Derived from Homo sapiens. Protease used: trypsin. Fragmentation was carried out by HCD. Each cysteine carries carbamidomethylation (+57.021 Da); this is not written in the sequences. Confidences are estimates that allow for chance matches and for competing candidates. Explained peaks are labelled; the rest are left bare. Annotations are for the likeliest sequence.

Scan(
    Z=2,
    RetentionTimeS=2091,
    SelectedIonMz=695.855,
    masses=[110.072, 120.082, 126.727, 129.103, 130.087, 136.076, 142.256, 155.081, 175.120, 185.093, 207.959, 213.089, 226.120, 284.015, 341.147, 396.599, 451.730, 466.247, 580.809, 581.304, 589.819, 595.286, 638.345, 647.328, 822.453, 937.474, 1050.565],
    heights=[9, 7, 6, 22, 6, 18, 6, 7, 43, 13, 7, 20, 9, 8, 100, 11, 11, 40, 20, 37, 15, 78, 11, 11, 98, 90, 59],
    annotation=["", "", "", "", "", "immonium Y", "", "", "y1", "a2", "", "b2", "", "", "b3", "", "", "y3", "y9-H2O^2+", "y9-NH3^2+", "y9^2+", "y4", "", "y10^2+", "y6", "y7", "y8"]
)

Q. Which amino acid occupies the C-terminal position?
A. The residue is arginine (R).

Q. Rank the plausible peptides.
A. PDQLDKVEQYR
Confidence in the match: 99%